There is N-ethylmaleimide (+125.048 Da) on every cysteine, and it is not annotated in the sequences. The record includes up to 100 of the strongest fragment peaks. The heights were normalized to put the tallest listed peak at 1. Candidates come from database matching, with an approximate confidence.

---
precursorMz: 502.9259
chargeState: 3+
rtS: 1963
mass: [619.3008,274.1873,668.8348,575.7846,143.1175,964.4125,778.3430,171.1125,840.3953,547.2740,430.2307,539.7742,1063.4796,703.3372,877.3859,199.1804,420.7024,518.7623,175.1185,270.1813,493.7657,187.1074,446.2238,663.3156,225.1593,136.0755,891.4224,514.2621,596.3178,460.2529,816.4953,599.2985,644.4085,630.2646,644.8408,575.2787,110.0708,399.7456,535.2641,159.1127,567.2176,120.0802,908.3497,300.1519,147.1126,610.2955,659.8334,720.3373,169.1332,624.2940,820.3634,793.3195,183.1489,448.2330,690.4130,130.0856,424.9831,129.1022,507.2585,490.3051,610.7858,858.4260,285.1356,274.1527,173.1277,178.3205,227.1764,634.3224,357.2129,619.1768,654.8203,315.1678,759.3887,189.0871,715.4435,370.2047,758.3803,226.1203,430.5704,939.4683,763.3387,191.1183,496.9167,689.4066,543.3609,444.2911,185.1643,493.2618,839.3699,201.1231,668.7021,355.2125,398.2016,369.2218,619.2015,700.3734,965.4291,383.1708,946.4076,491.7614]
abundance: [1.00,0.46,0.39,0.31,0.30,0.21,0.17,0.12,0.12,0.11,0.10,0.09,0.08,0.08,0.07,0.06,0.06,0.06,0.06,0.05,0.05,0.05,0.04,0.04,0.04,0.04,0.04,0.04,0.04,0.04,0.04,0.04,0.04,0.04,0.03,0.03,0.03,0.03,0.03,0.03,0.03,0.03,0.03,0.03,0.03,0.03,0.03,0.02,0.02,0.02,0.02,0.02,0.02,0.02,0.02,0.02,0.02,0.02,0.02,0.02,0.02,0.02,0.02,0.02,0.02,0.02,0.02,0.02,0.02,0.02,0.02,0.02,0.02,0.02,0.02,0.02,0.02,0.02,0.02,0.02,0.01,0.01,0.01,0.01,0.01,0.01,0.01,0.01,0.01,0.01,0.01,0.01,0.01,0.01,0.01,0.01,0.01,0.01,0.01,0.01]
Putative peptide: GLVSGGPVHQDADVR
Est. probability: 0.99
Close rivals: n/a
Modifications: none | Formula: C63H103N21O22 | Calculated monoisotopic mass: 1505.7587 Da | Precursor mass error: -1.8 ppm | Protein: BY PROTMAP: gi|472584950|gb|EMS22525.1| peroxisomal membrane protein [Rhodosporidium toruloides NP11] gi|647400914|emb|CDR46769.1| RHTO0S13e01420g1_1 [Rhodosporidium toruloides] (FGENESH: predicted gene_16.115, A0A0K3CQF3) | Organism: Rhodotorula toruloides | Measured neutral mass: 1505.756 Da
Fragment matches: 619.30 (y12++); 274.19 (y2); 668.83 (y13++); 575.78 (y11++); 143.12 (a2); 171.11 (b2); 840.40 (y7); 547.27 (y10++); 703.34 (y6); 420.70 (y7++); 518.76 (y9++); 175.12 (y1); 270.18 (b3); 187.11 (internal VS); 446.22 (y13+++); 460.25 (y4); 575.28 (y5); 110.07 (immonium H); 159.11 (internal VS-CO); 610.30 (y12-H2O++); 659.83 (y13-H2O++); 610.79 (y12-NH3++); 357.21 (b4); 939.47 (y8)

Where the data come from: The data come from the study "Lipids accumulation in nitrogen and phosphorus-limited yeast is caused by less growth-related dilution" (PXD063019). Species listed for the study: Yarrowia lipolytica and Rhodotorula toruloides. Sample details: strain: IFO0880; material: cells; method: label-free data-dependent acquisition, Orbitrap Fusion Lumos. Protein cleavage by trypsin. Tandem mass spectra were obtained by HCD.